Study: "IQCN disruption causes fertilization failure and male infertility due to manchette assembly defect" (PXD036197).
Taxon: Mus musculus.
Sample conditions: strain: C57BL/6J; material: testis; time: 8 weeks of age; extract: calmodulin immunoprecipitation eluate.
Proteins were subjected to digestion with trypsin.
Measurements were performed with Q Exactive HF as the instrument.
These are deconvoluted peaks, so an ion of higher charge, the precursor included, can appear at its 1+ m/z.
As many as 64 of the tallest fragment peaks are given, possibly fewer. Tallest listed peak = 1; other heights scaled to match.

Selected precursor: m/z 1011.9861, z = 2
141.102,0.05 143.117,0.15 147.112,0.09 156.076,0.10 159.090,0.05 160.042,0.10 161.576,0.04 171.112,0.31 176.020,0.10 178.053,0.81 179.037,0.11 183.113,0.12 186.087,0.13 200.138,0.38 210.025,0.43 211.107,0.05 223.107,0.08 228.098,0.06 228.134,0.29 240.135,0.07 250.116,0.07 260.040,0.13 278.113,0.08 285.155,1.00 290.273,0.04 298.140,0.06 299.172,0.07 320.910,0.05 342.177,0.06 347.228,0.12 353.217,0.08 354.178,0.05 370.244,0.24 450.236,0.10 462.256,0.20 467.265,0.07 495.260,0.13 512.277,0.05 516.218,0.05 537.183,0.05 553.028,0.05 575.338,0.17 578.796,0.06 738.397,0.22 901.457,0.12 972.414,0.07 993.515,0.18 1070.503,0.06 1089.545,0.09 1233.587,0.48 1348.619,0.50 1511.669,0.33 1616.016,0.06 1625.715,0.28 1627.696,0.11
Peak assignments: 143.117 is a2, 147.112 is y1, 171.112 is b2, 186.087 is int. AN, 200.138 is int. NI-CO, 228.134 is int. NI, 250.116 is int. NY-CO, 278.113 is int. NY, 285.155 is b3, 299.172 is int. ANI, 342.177 is int. NIN, 347.228 is y3, 462.256 is y4, 495.260 is b5-NH3, 512.277 is b5, 575.338 is y5, 738.397 is y6, 901.457 is y7, 1089.545 is y9, 1233.587 is y11, 1348.619 is y12, 1511.669 is y13, 1625.715 is y14
Potential peptides: {"VANINYDGSSTYYLDSLK": 0.99}
Modifications: none
Chemical formula: C90H135N21O32
Matched intensity: 59%
Backbone bonds with an ion: 13 of 17
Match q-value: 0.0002
Organism: Mus musculus
Neutral mass: 2021.958 Da
Termini: one end was not made by the enzyme